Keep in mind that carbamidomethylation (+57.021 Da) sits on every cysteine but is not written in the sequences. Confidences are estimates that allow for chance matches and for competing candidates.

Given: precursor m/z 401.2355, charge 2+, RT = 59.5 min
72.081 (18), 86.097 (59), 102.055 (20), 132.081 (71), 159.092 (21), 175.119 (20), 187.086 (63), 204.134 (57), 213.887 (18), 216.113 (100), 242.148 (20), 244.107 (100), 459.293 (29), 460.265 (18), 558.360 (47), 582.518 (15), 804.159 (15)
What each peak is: 72.081 is immonium V, 86.097 is immonium L/I, 159.092 is immonium W, 204.134 is y2, 216.113 is a2, 242.148 is internal-VAA, 244.107 is b2, 459.293 is y5, 558.360 is y6
Proposed peptide: GWVAALGK (highly likely)
Modified residues: none; Precursor mass error: +2.5 ppm; Bond coverage: 3 of 7; Order not shown by the fragments: G1-W2, A4-L6, G7-K8

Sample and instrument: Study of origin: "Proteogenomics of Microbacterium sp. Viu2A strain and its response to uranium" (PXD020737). The sample was taken from Microbacterium sp. Shotgun proteomics of the bacterium Microbacterium sp. Viu2A exposed to 10 µM uranyl nitrate versus an unexposed control. Cells were sampled 30 min, 4 h and 24 h after exposure, and proteins were identified against a database derived from the strain's complete genome. Sample details: strain: Viu2A. The proteins were cleaved with trypsin. The instrument in this experiment was Q Exactive HF.